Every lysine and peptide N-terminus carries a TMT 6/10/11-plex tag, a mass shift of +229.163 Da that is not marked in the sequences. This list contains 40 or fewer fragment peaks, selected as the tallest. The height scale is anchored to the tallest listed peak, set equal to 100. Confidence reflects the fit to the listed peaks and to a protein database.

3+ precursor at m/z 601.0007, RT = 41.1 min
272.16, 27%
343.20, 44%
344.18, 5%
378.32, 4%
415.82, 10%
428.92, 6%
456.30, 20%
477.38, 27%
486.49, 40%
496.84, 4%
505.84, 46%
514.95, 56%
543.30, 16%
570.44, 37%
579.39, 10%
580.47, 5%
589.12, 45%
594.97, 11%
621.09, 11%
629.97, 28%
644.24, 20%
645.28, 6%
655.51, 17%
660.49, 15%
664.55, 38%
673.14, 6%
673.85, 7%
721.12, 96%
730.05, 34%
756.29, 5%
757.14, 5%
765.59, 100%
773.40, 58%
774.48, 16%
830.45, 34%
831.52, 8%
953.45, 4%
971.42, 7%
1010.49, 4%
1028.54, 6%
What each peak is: 272.16 y2+ +PR; 456.30 y4+ +IA; 543.30 y5+ +S; 644.24 y6+ +T; 971.42 y9+ +PTE; 486.49 y9++; 660.49 b4+; 830.45 b6+ +IG; 415.82 b6++; 579.39 b9++ +PTE; 629.97 b10++ +T; 673.85 b11++ +S; 765.59 b13++ +IA; 378.32 y7-H2O++; 428.92 y8-H2O++; 953.45 y9-H2O+; 477.38 y9-H2O++; 570.44 b9-H2O++; 664.55 b11-H2O++; 343.20 y3+ or b1+; 505.84 b8-H2O++ or y10-H2O++; 514.95 y10++ or b8++; 721.12 b12-H2O++ or y14-H2O++; 730.05 y14++ or b12++; 773.40 y7+ or b5+; 594.97 prec-H2O+++; 645.28 y6+ isotope; 831.52 b6+ isotope
Proposed sequence: ITDTIGPTETSIAPR
Confidence: confident, 99%
Mods: only the fixed ones
Molecular formula: C75[13C]4H134N19[15N]O27
Calculated mass: 1799.9832 Da
Explained intensity: 86%
Cleavages seen: 6 of 14
Protein match: BMP-2-inducible protein kinase (BMP2K, Q9NSY1)
Precursor neutral mass: 1799.980 Da
Residues the ladder does not order: I1-T4, I5-G6, P7-E9, I12-A13, P14-R15

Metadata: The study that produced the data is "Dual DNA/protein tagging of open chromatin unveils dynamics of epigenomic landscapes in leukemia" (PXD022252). The sample is from Homo sapiens. Experimental condition: material: nuclear lysate; extract: streptavidin enrichment of biotin-tagged chromatin proteins. The digestion used trypsin. Tandem mass spectra were obtained on LTQ Orbitrap by means of CID fragmentation. Fragment m/z values are accurate only to about 0.5.